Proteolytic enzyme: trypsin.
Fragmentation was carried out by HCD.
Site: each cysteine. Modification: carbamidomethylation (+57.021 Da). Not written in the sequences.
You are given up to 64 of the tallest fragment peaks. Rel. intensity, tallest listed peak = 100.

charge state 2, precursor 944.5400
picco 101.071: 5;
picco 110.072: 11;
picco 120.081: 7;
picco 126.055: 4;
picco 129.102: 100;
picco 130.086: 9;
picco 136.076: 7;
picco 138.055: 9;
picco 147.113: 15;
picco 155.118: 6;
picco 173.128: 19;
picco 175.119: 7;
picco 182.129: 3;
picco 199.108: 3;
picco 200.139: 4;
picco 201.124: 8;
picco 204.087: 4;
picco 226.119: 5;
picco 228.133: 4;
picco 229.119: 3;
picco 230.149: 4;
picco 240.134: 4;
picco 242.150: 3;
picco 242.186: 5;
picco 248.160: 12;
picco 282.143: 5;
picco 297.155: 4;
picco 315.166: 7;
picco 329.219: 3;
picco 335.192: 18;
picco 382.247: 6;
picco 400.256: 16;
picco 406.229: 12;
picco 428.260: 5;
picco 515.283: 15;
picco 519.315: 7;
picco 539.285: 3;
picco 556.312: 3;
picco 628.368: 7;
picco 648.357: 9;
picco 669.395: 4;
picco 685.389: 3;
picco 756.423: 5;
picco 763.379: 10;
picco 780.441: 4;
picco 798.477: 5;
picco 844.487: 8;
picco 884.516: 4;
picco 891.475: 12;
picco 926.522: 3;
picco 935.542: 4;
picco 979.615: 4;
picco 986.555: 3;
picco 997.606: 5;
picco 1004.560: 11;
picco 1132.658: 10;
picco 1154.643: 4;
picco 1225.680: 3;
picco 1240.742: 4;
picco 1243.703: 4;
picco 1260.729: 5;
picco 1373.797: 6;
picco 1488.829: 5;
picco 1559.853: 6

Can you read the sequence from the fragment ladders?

The precursor is at m/z 944.5400, its charge is 2+, and its neutral mass is 1887.065 Da.

Starting from water plus a proton (19.018), the y series reads from the C-terminus:
y1 147.113: +128.095 = K
y2 248.160: +101.047 = T
y3 335.192: +87.032 = S
y4 406.229: +71.037 = A
y5 519.315: +113.086 = L/I
y6 648.357: +129.042 = E
y7 763.379: +115.022 = D
y8 891.475: +128.096 = K
y9 1004.560: +113.085 = L/I
y10 1132.658: +128.098 = K
y11 1260.729: +128.071 = Q
y12 1373.797: +113.068 = L/I
y13 1488.829: +115.032 = D
y14 1559.853: +71.024 = A
Subtracting the last y ion from MH+: 328.22 = an unread stretch

With a proton (1.007) as the starting point, the b ladder from the N-terminus reads:
b2 201.124: +200.117 = a gap that fits L/I + S, or T + V (order open)
b3 329.219: +128.095 = K
b4 400.256: +71.037 = A
b5 515.283: +115.027 = D
b6 628.368: +113.085 = L/I
b7 756.423: +128.055 = Q
b8 884.516: +128.093 = K
b9 997.606: +113.090 = L/I
b11 1240.742: +243.136 = a gap that fits D + K, or R + S (order open)

These singly charged ions give only part of the sequence: {200.117}KADLQKLKDELASTK. I and L are not distinguished.

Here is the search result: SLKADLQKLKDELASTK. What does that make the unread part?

SL accounts for the 200.117 gap (calc. 200.116).
Whole peptide: calculated 1887.068 Da, measured 1887.065.

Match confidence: near certain
Labelled peaks:
101.071 immonium Q
129.102 y1-H2O
130.086 y1-NH3
147.113 y1
173.128 a2
200.139 internal-KA
201.124 b2
229.119 internal-DL
230.149 y2-H2O
242.150 internal-LQ
242.186 internal-LK
248.160 y2
315.166 internal-KAD
329.219 b3
335.192 y3
382.247 b4-H2O
400.256 b4
406.229 y4
515.283 b5
519.315 y5
628.368 b6
648.357 y6
685.389 b12++
756.423 b7
763.379 y7
780.441 y14++
844.487 y15++
884.516 b8
891.475 y8
935.542 prec-H2O++
986.555 y9-H2O
997.606 b9
1004.560 y9
1132.658 y10
1240.742 b11
1243.703 y11-NH3
1260.729 y11
1373.797 y12
1488.829 y13
1559.853 y14